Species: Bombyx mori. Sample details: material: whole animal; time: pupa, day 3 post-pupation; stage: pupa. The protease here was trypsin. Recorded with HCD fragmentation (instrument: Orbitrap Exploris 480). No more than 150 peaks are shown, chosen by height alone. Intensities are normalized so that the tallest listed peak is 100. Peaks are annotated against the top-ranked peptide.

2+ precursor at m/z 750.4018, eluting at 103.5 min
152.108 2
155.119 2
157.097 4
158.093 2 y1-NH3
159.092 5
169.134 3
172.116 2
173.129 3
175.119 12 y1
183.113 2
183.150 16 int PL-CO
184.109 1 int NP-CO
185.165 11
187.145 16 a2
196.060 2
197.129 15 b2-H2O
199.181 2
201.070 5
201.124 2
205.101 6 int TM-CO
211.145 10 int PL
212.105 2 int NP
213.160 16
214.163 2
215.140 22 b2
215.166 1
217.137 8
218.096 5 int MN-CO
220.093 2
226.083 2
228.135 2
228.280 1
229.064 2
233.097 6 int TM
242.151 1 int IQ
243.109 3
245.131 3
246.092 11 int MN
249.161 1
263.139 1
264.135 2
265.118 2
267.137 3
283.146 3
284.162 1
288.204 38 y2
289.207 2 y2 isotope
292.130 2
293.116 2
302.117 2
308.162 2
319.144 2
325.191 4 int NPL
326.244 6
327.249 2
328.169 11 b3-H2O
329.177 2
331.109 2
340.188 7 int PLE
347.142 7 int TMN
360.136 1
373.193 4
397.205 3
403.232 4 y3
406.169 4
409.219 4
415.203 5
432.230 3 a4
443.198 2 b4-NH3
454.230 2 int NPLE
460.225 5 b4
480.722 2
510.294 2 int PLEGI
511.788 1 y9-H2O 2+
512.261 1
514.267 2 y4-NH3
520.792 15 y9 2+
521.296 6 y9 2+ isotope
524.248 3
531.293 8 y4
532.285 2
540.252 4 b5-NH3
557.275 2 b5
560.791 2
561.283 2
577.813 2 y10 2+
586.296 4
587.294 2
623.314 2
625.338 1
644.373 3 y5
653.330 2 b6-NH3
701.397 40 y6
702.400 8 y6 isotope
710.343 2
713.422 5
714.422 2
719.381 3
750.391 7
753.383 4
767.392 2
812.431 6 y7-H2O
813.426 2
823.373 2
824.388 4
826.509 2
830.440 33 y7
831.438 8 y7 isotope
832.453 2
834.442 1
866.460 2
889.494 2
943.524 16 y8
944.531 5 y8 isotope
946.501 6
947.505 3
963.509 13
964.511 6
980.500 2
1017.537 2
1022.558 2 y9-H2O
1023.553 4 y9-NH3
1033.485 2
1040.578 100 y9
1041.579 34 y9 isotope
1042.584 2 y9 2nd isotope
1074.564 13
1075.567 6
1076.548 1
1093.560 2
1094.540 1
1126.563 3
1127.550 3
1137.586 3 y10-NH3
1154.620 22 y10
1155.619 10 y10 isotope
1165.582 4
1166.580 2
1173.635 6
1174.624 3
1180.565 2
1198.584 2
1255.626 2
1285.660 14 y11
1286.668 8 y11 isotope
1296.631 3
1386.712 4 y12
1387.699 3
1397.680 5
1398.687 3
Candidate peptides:
* ITMNPLEGIQDLR (prob. 99%)
Modifications: none; Theoretical neutral mass: 1498.7814 Da; Matched intensity: 66%; Species: Bombyx mori; Precursor neutral mass: 1498.789 Da; Residues the ladder does not order: none